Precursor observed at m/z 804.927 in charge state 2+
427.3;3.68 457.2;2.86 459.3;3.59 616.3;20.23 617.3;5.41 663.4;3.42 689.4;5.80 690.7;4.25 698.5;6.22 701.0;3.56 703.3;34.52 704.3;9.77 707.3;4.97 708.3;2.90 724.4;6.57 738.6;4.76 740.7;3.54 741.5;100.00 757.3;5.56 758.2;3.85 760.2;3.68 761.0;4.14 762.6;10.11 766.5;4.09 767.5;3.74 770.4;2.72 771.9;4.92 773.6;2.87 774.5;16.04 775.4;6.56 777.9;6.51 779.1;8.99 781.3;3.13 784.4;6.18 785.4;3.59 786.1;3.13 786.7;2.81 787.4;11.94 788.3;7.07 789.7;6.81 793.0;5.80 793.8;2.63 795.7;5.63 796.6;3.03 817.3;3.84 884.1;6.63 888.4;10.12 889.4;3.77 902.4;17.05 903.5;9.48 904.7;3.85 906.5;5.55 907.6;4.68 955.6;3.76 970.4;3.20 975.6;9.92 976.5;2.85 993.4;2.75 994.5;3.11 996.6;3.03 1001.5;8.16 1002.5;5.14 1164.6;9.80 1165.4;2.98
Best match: LMTVYVQASPLAC(cam)R [0.90]
PTMs: carbamidomethylation on C13 | Cleavages seen: 6 of 13 | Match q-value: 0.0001 | Residues the ladder does not order: L1-V4, P10-R14
Fragment assignments:
y5 616.3
y6 703.3
y7 774.5
y8 902.4
y9 1001.5
y10 1164.6
b6 707.3
b8 906.5
b9 993.4
y7-NH3 757.3
b4-H2O 427.3
b6-H2O 689.4
b7-H2O 817.3
b8-H2O 888.4
b9-H2O 975.6
y5 M+1 617.3
y6 M+1 704.3
b6 M+1 708.3
y7 M+1 775.4
y8 M+1 903.5
y9 M+1 1002.5
y10 M+1 1165.4

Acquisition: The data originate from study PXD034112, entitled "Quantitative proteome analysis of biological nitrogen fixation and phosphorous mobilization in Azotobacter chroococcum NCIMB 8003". Sample conditions: organism: Azotobacter chroococcum; strain: NCIMB 8003; material: cells. Cleavage enzyme: trypsin. Setup: Orbitrap Fusion, CID. The fragment scans are low resolution (about ±0.5 m/z).